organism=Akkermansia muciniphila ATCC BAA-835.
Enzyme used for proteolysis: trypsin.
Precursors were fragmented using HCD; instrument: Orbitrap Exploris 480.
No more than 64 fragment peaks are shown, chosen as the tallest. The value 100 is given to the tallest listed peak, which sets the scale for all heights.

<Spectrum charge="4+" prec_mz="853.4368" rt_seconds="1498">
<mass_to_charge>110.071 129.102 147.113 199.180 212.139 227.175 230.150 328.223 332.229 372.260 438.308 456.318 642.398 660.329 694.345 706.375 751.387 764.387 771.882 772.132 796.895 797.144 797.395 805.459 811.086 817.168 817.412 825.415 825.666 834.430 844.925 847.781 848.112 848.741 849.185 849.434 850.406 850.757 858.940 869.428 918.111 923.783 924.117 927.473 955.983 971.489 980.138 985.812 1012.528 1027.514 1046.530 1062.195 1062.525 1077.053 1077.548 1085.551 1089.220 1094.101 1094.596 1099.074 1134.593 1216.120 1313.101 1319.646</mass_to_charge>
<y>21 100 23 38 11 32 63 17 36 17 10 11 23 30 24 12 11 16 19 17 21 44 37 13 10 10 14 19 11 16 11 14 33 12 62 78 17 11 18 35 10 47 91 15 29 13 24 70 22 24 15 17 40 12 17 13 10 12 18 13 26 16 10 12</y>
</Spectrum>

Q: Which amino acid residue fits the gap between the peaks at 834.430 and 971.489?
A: Delta = 137.059; match: histidine (H) (residue mass 137.059).

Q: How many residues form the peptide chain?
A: 31 residues.

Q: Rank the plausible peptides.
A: LLTKWYGGMAHELGHGLNLPHNHQTASDGKK [secure, 99%]

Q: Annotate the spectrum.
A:
110.071,imm. H
129.102,y1-H2O
147.113,y1
199.180,a2
212.139,internal-TK-H2O
227.175,b2
230.150,internal-TK
328.223,b3
332.229,y3
438.308,b4-H2O
456.318,b4
642.398,b5
660.329,y12++
694.345,b12++
706.375,y7
796.895,y29++++
797.144,y29++++ 13C
797.395,y29++++ 13C2
805.459,b6
817.412,y8-NH3
834.430,y8
849.185,prec-NH3++++
849.434,prec-NH3++++ 13C
858.940,y16++
869.428,y25+++
923.783,y26+++
924.117,y26+++ 13C
927.473,y17++
955.983,y18++
971.489,y9
985.812,y27+++
1012.528,y19++
1062.195,y29+++
1062.525,y29+++ 13C
1077.053,y20++
1077.548,y20++ 13C
1319.646,y12